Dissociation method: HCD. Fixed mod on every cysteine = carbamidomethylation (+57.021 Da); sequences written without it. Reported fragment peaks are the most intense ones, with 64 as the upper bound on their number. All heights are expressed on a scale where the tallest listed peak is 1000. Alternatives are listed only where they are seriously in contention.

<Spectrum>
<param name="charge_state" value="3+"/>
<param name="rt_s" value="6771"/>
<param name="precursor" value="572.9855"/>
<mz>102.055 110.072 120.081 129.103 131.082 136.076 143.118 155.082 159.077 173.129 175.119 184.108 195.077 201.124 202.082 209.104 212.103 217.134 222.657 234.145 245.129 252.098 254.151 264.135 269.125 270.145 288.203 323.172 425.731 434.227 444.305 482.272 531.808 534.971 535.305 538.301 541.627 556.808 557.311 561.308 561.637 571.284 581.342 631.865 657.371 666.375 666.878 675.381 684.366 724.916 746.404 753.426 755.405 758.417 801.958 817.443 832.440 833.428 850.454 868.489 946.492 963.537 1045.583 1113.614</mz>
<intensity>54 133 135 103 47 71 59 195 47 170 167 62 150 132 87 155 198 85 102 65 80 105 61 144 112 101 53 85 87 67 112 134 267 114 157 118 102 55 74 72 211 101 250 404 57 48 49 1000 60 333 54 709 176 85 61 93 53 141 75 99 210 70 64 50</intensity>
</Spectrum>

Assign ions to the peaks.
y1	175.12
y3	444.31
y3^2	222.66
y7	850.45
y7^2	425.73
y8	963.54
y8^2	482.27
y9^2	531.81
y10^2	581.34
y11^2	631.87
y12^2	675.38
y13^2	724.92
y14^2	753.43
y15^2	801.96
y15^3	534.97
b2	212.10
b3	269.13
y7-18	832.44
y7-17	833.43
y9-17	1045.58
y12-18^2	666.38
b2-17	195.08
b3-17	252.10
a2	184.11
internal PG	155.08
internal TV-28	173.13
internal TV	201.12
internal PGV	254.15
immonium Y	136.08
y15^3+i	535.31
y12-18^2+i	666.88

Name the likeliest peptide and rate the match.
{"NPGVSTVVLGAYDLRR": "secure"}